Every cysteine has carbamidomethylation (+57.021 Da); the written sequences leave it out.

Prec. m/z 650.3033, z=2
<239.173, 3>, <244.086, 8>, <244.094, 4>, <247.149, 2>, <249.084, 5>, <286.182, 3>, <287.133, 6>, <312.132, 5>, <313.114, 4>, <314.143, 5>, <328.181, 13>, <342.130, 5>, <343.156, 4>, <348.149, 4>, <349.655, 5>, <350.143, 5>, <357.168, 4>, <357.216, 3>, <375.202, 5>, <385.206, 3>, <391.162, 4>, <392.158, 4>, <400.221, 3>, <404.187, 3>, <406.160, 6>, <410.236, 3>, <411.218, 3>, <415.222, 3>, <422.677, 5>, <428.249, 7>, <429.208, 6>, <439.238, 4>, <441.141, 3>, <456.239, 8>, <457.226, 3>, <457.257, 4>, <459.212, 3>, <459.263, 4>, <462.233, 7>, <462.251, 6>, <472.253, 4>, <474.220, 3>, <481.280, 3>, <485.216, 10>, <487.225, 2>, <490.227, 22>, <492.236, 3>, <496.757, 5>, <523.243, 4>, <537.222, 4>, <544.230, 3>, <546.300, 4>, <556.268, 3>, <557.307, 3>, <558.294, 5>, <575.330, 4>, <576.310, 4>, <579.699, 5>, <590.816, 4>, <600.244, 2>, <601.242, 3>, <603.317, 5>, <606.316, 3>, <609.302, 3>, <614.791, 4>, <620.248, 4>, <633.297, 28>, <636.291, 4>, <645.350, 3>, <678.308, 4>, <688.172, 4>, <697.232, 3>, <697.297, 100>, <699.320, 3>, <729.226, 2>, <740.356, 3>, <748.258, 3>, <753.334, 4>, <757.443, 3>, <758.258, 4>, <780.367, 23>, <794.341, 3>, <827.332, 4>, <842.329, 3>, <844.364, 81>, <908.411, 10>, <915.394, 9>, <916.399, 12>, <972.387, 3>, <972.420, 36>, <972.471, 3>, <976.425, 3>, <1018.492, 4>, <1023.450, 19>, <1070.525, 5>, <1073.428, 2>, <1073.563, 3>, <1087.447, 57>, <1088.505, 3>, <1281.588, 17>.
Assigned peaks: 485.216 -> y3, 600.244 -> y4, 697.297 -> y5, 844.364 -> y6, 915.394 -> y7, 972.420 -> y8, 1087.447 -> y9, 544.230 -> y9++, 328.181 -> b3, 385.206 -> b4, 456.239 -> b5, 603.317 -> b6, 633.297 -> y5-CH4SO, 780.367 -> y6-CH4SO, 827.332 -> y6-NH3, 1023.450 -> y9-CH4SO, 428.249 -> a5, 244.094 -> int. DGA, 391.162 -> int. DGAF
Best match: VIDGAFPDYM[Oxidation]R (99%)
Modified residues: oxidation on M10
Error: -3.4 ppm
Share of listed intensity explained: 54%
Backbone bonds with an ion: 7 of 10
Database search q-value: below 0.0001
From protein: Beta sliding clamp (dnaN, B8GXP6)
Residues: 242-252
Protein's organism: Caulobacter vibrioides
Observed mass: 1298.592 Da

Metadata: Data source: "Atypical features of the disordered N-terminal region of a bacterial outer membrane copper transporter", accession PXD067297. The sample was obtained from Caulobacter vibrioides NA1000. Conditions of this sample: strain: NA1000; medium: PYE. The proteins underwent trypsin digestion. For these measurements the instrument was timsTOF Pro.